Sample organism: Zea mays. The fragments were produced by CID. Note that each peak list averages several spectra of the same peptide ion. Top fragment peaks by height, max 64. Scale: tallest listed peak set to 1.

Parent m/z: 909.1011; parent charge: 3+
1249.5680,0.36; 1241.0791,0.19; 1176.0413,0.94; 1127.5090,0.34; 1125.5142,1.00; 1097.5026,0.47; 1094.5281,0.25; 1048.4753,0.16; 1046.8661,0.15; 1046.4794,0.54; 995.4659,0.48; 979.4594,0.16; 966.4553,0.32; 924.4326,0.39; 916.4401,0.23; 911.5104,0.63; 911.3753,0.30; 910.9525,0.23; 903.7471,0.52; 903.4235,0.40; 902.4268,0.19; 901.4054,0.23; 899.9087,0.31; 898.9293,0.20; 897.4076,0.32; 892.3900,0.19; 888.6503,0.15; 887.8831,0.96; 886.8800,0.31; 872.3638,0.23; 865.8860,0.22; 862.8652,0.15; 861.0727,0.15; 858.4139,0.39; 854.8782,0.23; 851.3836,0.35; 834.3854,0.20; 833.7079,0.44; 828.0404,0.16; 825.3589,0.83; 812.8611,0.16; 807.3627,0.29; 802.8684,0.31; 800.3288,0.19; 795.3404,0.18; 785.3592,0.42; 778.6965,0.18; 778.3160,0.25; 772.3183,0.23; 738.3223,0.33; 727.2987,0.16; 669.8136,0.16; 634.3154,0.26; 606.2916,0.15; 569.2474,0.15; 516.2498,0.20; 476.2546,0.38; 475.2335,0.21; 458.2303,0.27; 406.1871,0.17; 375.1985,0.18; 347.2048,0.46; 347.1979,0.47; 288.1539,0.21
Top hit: AGVFTGTC[Carbamidomethyl]TTNLDHGVVAVGYGTENGK
Estimated confidence: 0.90
Alternative assignments: none
Chemical formula: C116H181N33O41S | Bond coverage: 11 of 26 | Residues whose order the peaks leave open: A1-V3, G6-T7, T9-H14, G15-V16, Y21-K27
Ions assigned: 347.2048: a4 | 375.1985: b4 | 458.2303: b5-H2O | 476.2546: b5 | 634.3154: b7 | 738.3223: b14++ | 807.3627: y8-H2O | 825.3589: y8 | 865.8860: b17++ | 901.4054: b18++ | 903.4235: precursor-NH3+++ | 903.7471: precursor-NH3+++ M+1 | 924.4326: y9 | 966.4553: y19++ | 979.4594: b20++ | 995.4659: y10 | 1046.4794: y20++ | 1094.5281: y11 | 1125.5142: y22++ | 1176.0413: y23++ | 1241.0791: y24-NH3++ | 1249.5680: y24++